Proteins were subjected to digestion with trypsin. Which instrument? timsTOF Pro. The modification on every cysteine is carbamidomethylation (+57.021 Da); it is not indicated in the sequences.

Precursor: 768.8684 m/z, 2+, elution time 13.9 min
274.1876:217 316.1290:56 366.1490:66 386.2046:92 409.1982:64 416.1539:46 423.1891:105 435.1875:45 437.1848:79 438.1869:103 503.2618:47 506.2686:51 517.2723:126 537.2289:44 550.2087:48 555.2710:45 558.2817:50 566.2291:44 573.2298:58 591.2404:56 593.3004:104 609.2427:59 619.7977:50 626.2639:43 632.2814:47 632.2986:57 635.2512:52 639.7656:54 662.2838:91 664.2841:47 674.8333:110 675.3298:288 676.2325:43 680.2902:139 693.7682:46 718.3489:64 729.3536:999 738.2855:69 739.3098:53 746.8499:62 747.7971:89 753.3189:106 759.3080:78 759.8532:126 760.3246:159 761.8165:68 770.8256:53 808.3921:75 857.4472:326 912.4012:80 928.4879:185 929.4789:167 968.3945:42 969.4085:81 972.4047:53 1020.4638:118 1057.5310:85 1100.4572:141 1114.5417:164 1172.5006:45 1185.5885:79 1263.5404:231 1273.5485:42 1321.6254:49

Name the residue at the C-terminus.
It is arginine (R).

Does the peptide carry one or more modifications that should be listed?
None.

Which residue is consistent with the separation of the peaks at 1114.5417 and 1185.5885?
The interval measures 71.0468 and matches alanine (A), residue mass 71.0371.

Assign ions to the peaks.
274.1876 -> y2 | 386.2046 -> internal GEAK | 423.1891 -> b4 | 517.2723 -> y4 | 591.2404 -> b6-H2O | 593.3004 -> y11(2+) | 609.2427 -> b6 | 632.2814 -> b12(2+) | 632.2986 -> y5 | 662.2838 -> b7-H2O | 674.8333 -> y12(2+) | 680.2902 -> b7 | 718.3489 -> y13(2+) | 729.3536 -> y6 | 759.8532 -> precursor-H2O(2+) | 808.3921 -> b8 | 857.4472 -> y7 | 928.4879 -> y8 | 1020.4638 -> b10 | 1057.5310 -> y9 | 1114.5417 -> y10 | 1185.5885 -> y11 | 1263.5404 -> b12

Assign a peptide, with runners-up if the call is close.
TSYAGEAKPDQDVR
Confidence in the match: 99%

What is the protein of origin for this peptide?
ethanolamine-phosphate cytidylyltransferase (EDS130_LOCUS14700, A0A814GJW5, Adineta ricciae), residues 3 to 16 (shared; other genes: 1).

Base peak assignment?
That peak, m/z 729.3536, is y6: the last 6 residues (PDQDVR), charge 1+.

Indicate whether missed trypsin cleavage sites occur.
Count: 0.

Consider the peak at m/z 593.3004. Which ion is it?
The peak at m/z 593.3004 belongs to y11(2+), i.e. the last 11 residues (AGEAKPDQDVR), charge 2+.